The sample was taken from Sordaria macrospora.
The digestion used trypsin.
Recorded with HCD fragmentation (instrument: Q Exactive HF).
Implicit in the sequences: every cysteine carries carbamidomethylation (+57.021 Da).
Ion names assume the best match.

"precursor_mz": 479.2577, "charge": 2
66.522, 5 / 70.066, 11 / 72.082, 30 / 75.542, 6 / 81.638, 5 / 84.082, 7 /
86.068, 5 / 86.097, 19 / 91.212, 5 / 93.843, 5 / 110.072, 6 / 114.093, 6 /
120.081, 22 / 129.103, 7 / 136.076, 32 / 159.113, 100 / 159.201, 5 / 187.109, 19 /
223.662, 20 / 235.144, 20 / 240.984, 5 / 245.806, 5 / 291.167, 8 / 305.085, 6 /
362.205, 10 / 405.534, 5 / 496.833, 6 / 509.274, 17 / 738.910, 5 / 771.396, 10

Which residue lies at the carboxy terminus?
It is lysine (K).

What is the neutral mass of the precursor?
956.501 Da, obtained as 2 × (m/z − 1.00728).

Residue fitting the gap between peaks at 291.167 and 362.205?
The distance between the peaks is 71.038, which fits the residue mass of alanine (A), 71.037.

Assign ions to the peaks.
159.113 = a2; 136.076 = immonium Y; 72.082 = immonium V; 120.081 = immonium F; 187.109 = b2; 509.274 = y5; 362.205 = y4; 291.167 = y3; 84.082 = immonium K-NH3; 129.103 = y1-H2O

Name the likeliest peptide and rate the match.
1. SVYVFAGSK 99%

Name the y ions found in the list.
y3, y4 and y5.

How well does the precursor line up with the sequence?
The expected m/z is 479.2556, making the error +4.3 ppm.

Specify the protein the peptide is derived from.
Alanine--tRNA ligase (ALA1, A0A8S8ZG11), residues 1021 to 1029.

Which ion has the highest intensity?
For m/z 159.113, the assignment is a2: the first 2 residues (SV), charge 1+, minus CO.